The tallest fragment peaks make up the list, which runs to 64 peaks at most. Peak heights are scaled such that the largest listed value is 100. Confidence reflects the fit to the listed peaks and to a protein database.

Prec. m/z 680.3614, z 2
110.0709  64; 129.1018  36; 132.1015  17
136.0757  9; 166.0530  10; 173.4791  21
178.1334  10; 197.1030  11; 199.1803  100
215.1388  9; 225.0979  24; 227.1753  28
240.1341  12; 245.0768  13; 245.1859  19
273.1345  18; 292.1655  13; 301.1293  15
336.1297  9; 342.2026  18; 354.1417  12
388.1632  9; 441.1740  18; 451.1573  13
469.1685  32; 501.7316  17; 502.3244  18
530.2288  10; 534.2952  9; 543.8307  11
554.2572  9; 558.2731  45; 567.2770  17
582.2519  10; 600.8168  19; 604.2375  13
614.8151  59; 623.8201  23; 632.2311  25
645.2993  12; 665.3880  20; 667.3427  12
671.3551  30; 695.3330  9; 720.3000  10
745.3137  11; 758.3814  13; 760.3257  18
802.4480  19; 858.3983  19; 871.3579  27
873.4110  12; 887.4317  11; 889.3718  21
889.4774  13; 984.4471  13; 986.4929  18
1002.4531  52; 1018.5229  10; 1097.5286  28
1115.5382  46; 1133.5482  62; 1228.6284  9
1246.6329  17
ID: ILDESHYKELL (very strong)
Chemical formula: C62H98N14O20; Calculated mass: 1358.7082 Da; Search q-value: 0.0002; Order not shown by the fragments: none
Marked peaks: [(199.1803, "a_2"), (110.0709, "imm H"), (1133.5482, "y_9"), (614.8151, "b_10^2"), (1115.5382, "b_9"), (558.2731, "b_5"), (469.1685, "int DESH"), (671.3551, "p-H2O^2"), (1097.5286, "b_9-H2O"), (227.1753, "b_2"), (225.0979, "int SH"), (623.8201, "y_10^2"), (665.3880, "y_5"), (858.3983, "b_7"), (245.1859, "y_2"), (802.4480, "y_6"), (502.3244, "y_4"), (342.2026, "b_3"), (986.4929, "b_8"), (273.1345, "int HY-CO"), (567.2770, "y_9^2"), (1246.6329, "y_10"), (132.1015, "y_1"), (301.1293, "int HY"), (245.0768, "int DE"), (889.4774, "y_7"), (292.1655, "int YK"), (667.3427, "a_6"), (354.1417, "int ESH"), (197.1030, "int SH-CO"), (1018.5229, "y_8"), (695.3330, "b_6"), (388.1632, "int SHY"), (136.0757, "imm Y"), (336.1297, "int ESH-H2O"), (1228.6284, "b_10"), (534.2952, "int YKEL")]

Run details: The sample originates from Homo sapiens. Sample details: run type: fraction series; strain: SK-N-MC expressing HLA-A*02:01; material: cells; health: Ewing sarcoma; treatment: interferon gamma; dose: 100 IU/mL; time: 24 h; extract: HLA class I peptides (bb7.2 immunoprecipitation); fraction: 2. Protease treatment was omitted before the peptides were measured. Fragmentation by HCD; spectra measured on Orbitrap Fusion.